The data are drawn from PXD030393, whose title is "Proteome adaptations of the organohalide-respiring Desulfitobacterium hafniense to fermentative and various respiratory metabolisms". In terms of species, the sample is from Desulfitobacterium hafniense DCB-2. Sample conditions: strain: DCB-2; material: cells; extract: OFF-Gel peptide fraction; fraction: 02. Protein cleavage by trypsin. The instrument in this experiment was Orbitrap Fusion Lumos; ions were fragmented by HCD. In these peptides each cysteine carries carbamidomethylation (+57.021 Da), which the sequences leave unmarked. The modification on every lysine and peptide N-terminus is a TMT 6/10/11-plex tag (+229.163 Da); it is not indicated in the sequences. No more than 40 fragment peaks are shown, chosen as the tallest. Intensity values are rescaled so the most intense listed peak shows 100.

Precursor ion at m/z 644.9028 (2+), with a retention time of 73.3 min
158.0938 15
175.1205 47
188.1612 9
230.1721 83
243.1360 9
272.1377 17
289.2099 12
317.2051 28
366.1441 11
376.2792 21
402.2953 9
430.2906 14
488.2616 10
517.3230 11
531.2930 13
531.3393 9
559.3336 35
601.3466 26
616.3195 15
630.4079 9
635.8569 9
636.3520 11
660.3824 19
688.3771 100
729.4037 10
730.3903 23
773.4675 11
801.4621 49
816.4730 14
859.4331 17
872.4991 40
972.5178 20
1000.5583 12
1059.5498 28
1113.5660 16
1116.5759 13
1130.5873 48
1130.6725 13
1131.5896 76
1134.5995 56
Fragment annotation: 376.28 is y(1)+; 616.32 is b(3)+; 729.40 is b(4)+; 430.29 is y(2)-NH3+; 230.17 is cleaved tag
Putative peptide: QEEILAK
Certainty: 60%
Runners-up: QEEIAIK (prob. 30%)
Different peptides fit this precursor.
Neutral mass: 1287.791 Da